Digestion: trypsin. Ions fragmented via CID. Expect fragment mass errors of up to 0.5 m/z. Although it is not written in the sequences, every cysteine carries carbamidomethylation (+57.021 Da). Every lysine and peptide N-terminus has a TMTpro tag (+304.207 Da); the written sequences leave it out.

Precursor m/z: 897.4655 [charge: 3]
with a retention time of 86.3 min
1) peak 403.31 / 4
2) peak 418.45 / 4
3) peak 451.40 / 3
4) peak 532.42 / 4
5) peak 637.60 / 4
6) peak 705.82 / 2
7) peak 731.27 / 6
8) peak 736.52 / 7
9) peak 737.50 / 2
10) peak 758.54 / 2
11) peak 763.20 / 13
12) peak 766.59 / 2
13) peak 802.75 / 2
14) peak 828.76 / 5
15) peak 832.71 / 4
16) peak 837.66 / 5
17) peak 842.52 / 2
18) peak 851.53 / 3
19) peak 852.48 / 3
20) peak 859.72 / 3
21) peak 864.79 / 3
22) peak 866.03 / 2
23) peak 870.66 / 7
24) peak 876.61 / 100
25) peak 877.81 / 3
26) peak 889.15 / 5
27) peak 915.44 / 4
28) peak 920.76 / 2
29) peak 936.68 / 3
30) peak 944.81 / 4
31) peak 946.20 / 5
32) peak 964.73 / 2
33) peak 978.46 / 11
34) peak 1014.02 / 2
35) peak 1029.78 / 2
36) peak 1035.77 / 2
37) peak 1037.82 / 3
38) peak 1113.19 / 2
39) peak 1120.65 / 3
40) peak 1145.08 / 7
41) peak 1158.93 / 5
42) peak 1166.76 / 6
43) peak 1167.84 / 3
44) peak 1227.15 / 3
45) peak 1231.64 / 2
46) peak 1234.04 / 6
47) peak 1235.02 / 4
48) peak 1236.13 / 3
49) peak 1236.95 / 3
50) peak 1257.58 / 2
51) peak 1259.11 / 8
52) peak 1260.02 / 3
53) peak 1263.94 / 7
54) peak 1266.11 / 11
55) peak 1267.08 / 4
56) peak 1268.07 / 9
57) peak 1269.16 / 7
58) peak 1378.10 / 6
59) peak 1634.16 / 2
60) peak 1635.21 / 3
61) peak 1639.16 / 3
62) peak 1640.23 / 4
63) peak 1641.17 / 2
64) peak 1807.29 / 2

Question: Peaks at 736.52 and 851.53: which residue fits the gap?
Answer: Observed difference: 115.01. Matching residue: aspartate (D). Residue mass: 115.03.

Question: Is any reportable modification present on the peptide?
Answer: Reportable modification: yes; oxidation on M1.

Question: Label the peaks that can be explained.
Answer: y3 +LDR at 403.31, y6 +AFD at 736.52, y7 +D at 851.53, b9^2 at 763.20, b13^2 at 978.46, y6+i at 737.50

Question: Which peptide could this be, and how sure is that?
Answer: M(+15.99)KPAGSVNDMALDAFDLDR [0.98]

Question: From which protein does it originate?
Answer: Ena/VASP-like protein (EVL, Q9UI08), residues 364 to 382.

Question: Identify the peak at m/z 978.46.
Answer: That peak, m/z 978.46, is b13^2: the first 13 residues (MKPAGSVNDMALD), charge 2+.